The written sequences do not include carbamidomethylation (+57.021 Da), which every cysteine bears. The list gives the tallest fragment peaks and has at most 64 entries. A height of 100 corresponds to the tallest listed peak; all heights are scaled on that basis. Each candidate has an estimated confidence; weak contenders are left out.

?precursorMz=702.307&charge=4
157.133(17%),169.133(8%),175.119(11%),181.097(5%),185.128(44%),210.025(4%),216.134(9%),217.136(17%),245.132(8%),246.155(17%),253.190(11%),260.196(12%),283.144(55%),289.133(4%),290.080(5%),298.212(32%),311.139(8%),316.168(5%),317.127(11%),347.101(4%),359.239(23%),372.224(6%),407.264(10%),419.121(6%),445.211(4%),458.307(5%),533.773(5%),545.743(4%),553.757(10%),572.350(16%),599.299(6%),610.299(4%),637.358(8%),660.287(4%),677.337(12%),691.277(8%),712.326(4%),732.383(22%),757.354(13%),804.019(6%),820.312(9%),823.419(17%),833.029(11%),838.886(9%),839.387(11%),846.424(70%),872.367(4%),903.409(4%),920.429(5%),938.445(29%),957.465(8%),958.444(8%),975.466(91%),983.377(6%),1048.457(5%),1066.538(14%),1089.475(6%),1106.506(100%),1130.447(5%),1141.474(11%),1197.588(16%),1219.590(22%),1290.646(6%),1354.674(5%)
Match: FYSKGECEEYCGVMKDGETEFLK
Probability: 99%
Elemental formula: C122H180N28O42S3
Bond coverage: 14 of 22
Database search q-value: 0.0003
Source protein: Protein AMBP (AMBP, B5XD04)
Organism: Salmo salar
Stretches of unproven order: F1-Y2, S3-E6, G12-V13, G17-E18, T19-E20, L22-K23
Fragment ions:
260.196: y2
407.264: y3
637.358: y5
823.419: y7
938.445: y8
1066.538: y9
533.773: y9(2+)
1197.588: y10
599.299: y10(2+)
677.337: y12(2+)
757.354: y13(2+)
838.886: y14(2+)
903.409: y15(2+)
311.139: b2
712.326: b6
872.367: b7
1130.447: b9
920.429: y8-H2O
283.144: a2
317.127: internal CGV
347.101: internal GEC
419.121: internal ECE
839.387: y14(2+) isotope
Probably mixed in: LAIMENCNVLAR, charge 2, m/z 702.36; its peaks: y1 175.119, b2 185.128, y2 246.155, b3 298.212, y3 359.239, y4 458.307, y5 572.350, y6 732.383, y7 846.424, y8 975.466, y9 1106.506, y10 1219.590

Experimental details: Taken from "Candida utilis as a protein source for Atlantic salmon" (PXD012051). The sample originates from Salmo salar. Sample conditions: material: blood plasma. The digest was prepared with trypsin. Spectrometer: Q Exactive.